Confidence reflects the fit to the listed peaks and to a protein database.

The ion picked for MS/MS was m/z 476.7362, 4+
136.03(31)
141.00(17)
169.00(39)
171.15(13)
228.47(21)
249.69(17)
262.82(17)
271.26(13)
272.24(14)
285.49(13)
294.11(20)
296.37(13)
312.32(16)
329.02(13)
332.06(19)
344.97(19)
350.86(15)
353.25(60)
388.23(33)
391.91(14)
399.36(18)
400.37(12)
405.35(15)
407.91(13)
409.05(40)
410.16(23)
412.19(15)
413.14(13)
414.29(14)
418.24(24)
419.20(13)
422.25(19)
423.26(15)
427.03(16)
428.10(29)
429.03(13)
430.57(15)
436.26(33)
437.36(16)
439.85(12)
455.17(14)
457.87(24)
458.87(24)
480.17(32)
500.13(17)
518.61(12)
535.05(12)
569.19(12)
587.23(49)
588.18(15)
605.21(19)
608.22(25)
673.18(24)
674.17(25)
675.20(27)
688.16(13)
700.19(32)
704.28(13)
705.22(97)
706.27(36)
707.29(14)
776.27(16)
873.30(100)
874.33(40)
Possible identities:
- HSM[+15.9949]TNLPAYPAPQAPHR, probability 99%
PTMs: oxidation on M3
Formula: C83H126N26O24S
Calculated mass: 1902.9159 Da
Intensity explained: 44%
Cleavages seen: 10 of 16
Precursor neutral mass: 1902.916 Da
Stretches of unproven order: H1-N5, P15-R17
Identified fragments:
| m/z | ion |
|---|---|
| 136.03 | immonium Y |
| 294.11 | y(2)-H2O or b(5)^2 |
| 353.25 | y(6)^2 |
| 399.36 | b(7)^2 |
| 409.05 | y(3) |
| 455.17 | b(4)-H2O |
| 480.17 | y(4) |
| 518.61 | y(9)^2 |
| 569.19 | b(5)-H2O |
| 587.23 | b(5) |
| 588.18 | b(5) iso1 |
| 608.22 | y(5) |
| 700.19 | b(6) |
| 705.22 | y(6) |
| 706.27 | y(6) iso1 |
| 776.27 | y(7) |
| 873.30 | y(8) |
| 874.33 | y(8) iso1 |

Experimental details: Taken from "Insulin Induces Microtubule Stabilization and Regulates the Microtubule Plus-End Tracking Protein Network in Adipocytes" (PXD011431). Species listed for the study: Rattus norvegicus and Mus musculus. MS2 resolution: low (0.5 m/z tolerance).